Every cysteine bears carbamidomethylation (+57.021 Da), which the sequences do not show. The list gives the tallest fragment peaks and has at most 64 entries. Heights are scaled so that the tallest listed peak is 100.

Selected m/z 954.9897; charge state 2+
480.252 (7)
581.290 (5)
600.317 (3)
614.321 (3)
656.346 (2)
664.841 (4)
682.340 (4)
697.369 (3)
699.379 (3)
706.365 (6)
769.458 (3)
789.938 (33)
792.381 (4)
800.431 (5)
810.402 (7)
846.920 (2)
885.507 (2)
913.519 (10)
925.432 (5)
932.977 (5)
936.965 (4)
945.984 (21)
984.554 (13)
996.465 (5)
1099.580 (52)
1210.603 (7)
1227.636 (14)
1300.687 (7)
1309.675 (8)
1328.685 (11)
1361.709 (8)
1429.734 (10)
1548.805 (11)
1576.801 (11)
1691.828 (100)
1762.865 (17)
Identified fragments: 480.252 -> y4, 581.290 -> y5 +T, 682.340 -> y6 +T, 810.402 -> y7 +Q, 925.432 -> y8 +D, 996.465 -> y9 +A, 1210.603 -> y11 +TL, 1309.675 -> y12 +V, 789.938 -> y14++ +LR, 600.317 -> b6, 699.379 -> b7 +V, 800.431 -> b8 +T, 913.519 -> b9 +L, 984.554 -> b10 +A, 1099.580 -> b11 +D, 1227.636 -> b12 +Q, 614.321 -> b12++, 1328.685 -> b13 +T, 664.841 -> b13++, 1429.734 -> b14 +T, 1576.801 -> b15 +F, 1691.828 -> b16 +D, 1762.865 -> b17 +A, 792.381 -> y7-H2O, 706.365 -> b14-H2O++, 1300.687 -> a13, 1548.805 -> a15, 945.984 -> prec-H2O++
Candidate: GASDLRVTLADQTTFDAK
Confidence in the match: very strong, 99%
Modifications: none; Calculated monoisotopic mass: 1907.9589 Da; Precursor mass error: +3.1 ppm; Share of listed intensity explained: 93%; Backbone bonds with an ion: 13 of 17; Precursor neutral mass: 1907.965 Da; Order not shown by the fragments: G1-D4, L5-R6

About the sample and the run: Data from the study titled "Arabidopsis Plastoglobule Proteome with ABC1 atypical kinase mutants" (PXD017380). Sample: Arabidopsis thaliana. Sample details: strain: Col-0; time: 2.5 weeks growth; medium: soil, 16 hour photoperiod. Protein digestion was performed with trypsin. The mass spectrometer used for acquisition was Q Exactive.